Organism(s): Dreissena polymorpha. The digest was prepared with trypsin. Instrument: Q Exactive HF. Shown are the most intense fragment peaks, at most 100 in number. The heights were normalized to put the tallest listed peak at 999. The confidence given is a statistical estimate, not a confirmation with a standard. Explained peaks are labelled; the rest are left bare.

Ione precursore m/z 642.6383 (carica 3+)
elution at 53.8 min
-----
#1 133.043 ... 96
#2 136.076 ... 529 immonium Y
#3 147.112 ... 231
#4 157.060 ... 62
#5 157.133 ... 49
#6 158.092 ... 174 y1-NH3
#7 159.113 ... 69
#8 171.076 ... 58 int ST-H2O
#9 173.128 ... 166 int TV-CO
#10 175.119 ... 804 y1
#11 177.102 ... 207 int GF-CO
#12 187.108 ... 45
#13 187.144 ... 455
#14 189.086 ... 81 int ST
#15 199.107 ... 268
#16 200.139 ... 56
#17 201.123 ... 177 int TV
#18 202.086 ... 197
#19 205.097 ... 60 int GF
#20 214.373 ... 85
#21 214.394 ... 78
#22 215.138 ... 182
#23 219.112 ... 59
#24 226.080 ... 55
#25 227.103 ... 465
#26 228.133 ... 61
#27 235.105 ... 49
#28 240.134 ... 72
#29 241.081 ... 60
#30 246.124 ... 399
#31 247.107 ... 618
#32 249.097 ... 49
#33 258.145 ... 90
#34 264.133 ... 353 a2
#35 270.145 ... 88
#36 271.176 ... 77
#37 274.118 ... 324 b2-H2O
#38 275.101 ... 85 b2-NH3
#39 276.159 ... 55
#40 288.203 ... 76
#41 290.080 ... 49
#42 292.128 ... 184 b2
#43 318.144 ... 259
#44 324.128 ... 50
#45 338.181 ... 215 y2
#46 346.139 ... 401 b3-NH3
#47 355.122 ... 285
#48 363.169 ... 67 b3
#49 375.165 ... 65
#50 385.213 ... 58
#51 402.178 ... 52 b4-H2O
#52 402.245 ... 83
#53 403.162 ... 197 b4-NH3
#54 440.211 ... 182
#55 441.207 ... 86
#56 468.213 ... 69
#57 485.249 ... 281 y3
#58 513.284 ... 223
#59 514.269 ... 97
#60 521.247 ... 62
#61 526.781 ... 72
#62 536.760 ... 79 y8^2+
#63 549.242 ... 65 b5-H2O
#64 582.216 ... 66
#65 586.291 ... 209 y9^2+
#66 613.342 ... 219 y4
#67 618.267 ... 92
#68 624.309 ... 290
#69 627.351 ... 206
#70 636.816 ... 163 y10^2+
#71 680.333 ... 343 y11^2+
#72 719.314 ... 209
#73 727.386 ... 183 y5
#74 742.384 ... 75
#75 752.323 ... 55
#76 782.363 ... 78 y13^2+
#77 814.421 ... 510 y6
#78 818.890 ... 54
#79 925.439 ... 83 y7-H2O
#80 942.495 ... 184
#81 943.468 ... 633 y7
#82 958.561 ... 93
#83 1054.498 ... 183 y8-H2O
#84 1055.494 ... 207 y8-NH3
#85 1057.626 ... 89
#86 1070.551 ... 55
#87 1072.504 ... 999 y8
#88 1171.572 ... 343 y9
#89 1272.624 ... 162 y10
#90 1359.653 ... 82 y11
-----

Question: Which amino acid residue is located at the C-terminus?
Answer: The residue is arginine (R).

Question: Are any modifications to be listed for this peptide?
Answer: No, none.

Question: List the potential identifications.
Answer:
* QYAGFSTVEESNKFYR - 99%

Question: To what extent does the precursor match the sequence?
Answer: The theoretical m/z is 642.6391, which gives an error of -1.3 ppm.